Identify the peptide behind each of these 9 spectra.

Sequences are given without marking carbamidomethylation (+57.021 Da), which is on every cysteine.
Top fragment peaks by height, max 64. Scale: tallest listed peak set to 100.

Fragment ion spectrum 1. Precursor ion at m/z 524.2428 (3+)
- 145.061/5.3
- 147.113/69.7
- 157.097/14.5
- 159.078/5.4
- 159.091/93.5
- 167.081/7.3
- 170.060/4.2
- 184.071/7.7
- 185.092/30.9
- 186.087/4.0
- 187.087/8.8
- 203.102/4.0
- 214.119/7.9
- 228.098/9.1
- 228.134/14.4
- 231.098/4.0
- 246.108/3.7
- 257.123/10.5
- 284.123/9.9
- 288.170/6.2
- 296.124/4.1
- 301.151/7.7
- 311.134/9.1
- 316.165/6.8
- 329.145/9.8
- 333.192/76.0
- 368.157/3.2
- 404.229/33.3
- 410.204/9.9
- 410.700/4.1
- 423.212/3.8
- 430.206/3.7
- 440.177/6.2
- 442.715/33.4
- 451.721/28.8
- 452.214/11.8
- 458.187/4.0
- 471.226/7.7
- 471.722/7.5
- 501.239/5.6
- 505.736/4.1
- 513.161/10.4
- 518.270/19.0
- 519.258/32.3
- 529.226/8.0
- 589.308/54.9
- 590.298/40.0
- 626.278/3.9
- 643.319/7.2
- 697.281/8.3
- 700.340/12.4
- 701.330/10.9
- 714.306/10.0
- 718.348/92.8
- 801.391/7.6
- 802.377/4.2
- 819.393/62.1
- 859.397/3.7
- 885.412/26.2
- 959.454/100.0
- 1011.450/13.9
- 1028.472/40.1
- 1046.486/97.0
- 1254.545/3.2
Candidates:
#1 GTAAFYCVGHCISK	0.90
Matched peaks:
147.113 → y1
159.078 → b2
301.151 → b4
430.206 → b5-H2O
471.722 → y8-H2O²⁺
701.330 → y6

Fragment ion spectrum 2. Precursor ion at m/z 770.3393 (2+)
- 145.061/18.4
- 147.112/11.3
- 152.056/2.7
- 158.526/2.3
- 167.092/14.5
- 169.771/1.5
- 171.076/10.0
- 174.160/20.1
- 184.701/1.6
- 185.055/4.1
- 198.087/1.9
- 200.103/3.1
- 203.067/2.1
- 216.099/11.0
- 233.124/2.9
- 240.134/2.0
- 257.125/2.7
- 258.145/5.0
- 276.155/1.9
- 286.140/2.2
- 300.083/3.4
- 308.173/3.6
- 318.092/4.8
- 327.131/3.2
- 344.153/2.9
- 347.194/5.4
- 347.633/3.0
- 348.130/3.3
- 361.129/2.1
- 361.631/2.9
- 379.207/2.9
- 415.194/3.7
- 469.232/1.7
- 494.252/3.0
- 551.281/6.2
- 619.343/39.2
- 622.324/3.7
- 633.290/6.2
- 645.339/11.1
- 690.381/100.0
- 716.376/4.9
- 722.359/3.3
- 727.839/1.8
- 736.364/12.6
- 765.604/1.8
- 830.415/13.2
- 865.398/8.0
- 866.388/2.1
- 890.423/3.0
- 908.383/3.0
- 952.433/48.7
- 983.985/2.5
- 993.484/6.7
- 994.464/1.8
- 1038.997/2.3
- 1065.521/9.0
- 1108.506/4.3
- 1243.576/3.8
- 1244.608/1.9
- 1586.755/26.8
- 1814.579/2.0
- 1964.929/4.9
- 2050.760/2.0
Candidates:
#1 DSDLDYNAPLMER as its M+1 isotope	0.90
Matched peaks:
185.055 → b2-H2O
203.067 → b2
300.083 → b3-H2O
318.092 → b3
645.339 → y5
716.376 → y6
830.415 → y7
993.484 → y8
1108.506 → y9

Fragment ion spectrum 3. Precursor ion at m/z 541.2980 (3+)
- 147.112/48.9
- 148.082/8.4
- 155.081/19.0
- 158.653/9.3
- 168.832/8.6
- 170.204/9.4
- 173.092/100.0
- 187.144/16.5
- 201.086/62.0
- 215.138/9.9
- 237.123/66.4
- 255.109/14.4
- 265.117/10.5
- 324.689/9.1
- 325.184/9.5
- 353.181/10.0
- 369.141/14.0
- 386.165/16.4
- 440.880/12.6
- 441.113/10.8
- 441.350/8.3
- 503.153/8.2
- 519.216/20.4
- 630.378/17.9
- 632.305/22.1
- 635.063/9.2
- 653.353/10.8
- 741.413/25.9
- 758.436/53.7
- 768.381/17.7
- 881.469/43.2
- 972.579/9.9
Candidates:
#1 TYNASITLQEQLIK	0.90
Matched peaks:
147.112 → y1
187.144 → y3²⁺
215.138 → internal IT
237.123 → a2
265.117 → b2
386.165 → internal QEQ
519.216 → b5-H2O
630.378 → y5
632.305 → b6-H2O
741.413 → y6-NH3
758.436 → y6
972.579 → y8

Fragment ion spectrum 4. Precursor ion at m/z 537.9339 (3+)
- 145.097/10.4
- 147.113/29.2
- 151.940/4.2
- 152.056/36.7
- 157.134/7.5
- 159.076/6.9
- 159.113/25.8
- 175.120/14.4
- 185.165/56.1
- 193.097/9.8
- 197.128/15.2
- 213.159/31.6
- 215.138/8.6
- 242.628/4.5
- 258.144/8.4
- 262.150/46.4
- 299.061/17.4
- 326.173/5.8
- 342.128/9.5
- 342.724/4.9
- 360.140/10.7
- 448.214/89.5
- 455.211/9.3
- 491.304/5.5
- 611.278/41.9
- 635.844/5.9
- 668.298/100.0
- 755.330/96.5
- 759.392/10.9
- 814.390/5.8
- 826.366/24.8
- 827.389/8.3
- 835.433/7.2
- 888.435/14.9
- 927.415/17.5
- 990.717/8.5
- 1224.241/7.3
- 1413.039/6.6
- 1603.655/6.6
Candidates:
#1 VIEETLTASGYGESR	0.99
Matched peaks:
159.076 → internal AS
175.120 → y1
185.165 → a2
197.128 → internal TL-H2O
213.159 → b2
215.138 → internal TL
262.150 → y2
342.128 → internal EET-H2O
360.140 → internal EET
448.214 → y4
455.211 → y9-H2O²⁺
611.278 → y5
668.298 → y6
755.330 → y7
826.366 → y8
927.415 → y9

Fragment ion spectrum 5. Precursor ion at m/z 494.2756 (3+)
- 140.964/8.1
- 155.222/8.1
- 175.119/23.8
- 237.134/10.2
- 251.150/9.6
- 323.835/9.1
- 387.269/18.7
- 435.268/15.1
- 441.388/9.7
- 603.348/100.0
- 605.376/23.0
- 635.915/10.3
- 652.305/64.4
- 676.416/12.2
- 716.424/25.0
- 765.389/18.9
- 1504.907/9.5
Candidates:
#1 VHGGSVDLLSELVR	0.90
Matched peaks:
175.119 → y1
237.134 → b2
387.269 → y3
603.348 → y5
652.305 → b7
716.424 → y6
765.389 → b8

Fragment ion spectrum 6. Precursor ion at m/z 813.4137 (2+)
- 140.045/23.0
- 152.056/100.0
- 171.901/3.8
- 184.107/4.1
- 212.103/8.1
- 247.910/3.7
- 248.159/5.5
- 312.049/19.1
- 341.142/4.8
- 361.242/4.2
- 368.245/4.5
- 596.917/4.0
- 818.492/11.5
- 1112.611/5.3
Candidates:
#1 NPSSQMYTSLGVITK	0.90
Matched peaks:
184.107 → a2
212.103 → b2
248.159 → y2
361.242 → y3
818.492 → y8

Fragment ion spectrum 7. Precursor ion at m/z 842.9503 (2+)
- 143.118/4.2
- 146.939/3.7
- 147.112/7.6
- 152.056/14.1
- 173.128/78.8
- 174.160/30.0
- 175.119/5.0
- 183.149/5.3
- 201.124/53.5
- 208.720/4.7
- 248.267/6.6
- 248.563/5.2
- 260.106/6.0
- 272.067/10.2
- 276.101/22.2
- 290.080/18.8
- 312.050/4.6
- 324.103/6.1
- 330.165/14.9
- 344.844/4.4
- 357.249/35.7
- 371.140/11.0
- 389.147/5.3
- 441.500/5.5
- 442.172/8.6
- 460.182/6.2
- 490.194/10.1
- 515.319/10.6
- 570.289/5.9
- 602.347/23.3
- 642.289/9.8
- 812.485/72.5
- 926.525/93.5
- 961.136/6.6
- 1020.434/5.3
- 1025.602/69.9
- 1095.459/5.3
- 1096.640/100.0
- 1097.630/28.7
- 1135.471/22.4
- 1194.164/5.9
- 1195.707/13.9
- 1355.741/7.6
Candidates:
#1 TVECVAVNPISSAPIK	0.99
Matched peaks:
147.112 → y1
173.128 → a2
201.124 → b2
260.106 → internal CV
272.067 → internal EC-H2O
290.080 → internal EC
330.165 → b3
357.249 → y3
371.140 → internal VEC-H2O
389.147 → internal VEC
460.182 → internal ECVA
490.194 → b4
515.319 → y5
602.347 → y6
642.289 → b6-H2O
812.485 → y8
926.525 → y9
1025.602 → y10
1096.640 → y11
1195.707 → y12
1355.741 → y13

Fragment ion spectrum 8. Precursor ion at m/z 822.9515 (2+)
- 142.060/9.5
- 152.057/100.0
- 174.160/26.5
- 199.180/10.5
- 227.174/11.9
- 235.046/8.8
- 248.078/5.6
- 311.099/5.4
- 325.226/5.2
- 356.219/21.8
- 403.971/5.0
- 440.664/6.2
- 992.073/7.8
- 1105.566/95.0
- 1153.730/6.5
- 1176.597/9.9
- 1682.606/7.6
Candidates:
#1 LLEIAPAALNSVYDR	0.90
Matched peaks:
199.180 → a2
227.174 → b2
356.219 → b3
1105.566 → y10
1176.597 → y11

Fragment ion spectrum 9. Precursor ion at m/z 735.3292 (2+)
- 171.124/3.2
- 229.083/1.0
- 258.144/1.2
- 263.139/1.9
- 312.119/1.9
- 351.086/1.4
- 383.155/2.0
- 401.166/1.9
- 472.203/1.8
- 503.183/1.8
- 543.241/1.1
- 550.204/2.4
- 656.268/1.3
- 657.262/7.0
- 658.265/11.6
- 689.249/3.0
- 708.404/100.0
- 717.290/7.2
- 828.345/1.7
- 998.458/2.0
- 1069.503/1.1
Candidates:
#1 [+42.0106]-GETAAAVHDDADQK	0.90
Matched peaks:
229.083 → b2
258.144 → y2-NH3
312.119 → b3-H2O
383.155 → b4-H2O
401.166 → b4
472.203 → b5
543.241 → b6
828.345 → y7
998.458 → y9
1069.503 → y10

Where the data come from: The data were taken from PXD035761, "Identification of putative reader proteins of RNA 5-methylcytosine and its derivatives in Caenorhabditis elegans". The biological material was derived from Caenorhabditis elegans. The proteins had been digested by trypsin. What were the spectra measured on? Q Exactive. Note that fragments of known charge are reported as if singly charged.